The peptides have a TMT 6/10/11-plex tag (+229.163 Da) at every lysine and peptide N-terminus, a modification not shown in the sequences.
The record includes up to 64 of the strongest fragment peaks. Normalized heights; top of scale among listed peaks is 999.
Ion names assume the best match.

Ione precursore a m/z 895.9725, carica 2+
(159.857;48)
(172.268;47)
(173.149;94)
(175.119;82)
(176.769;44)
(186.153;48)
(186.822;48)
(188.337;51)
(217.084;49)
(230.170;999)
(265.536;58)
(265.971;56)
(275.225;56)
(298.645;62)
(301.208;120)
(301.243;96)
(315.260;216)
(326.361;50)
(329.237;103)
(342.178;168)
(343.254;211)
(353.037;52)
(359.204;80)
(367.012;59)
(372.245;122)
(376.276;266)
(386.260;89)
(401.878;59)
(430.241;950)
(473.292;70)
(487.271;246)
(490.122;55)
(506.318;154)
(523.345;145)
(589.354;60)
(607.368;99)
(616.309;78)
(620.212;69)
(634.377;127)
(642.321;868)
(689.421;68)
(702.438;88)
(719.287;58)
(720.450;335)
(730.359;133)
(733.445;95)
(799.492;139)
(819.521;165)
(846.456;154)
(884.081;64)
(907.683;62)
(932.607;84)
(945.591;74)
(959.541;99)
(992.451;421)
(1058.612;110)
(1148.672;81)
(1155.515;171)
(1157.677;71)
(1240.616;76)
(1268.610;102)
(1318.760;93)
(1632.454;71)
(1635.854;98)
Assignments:
  376.276 y1
  523.345 y2
  799.492 y4
  301.208 b1
  372.245 b2
  487.271 b3
  616.309 b4
  730.359 b5
  992.451 b7
  1155.515 b8
  1268.610 b9
  506.318 y2-NH3
  230.170 tag ion
First choice: AADENFDYLFK [99%]
PTMs: only the fixed ones | Formula: C78[13C]8H125N15[15N]2O24 | Calculated monoisotopic mass: 1789.9292 Da | Intensity explained: 33% | Bond coverage: 9 of 10 | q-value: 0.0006 | Taxon: Canis lupus | Residues whose order the peaks leave open: F6-D7

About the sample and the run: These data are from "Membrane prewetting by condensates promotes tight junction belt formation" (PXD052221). Sample source (organism): Canis lupus familiaris. Sample conditions: strain: MDCK-II. Enzyme used for proteolysis: trypsin. MS used: Orbitrap Fusion Lumos.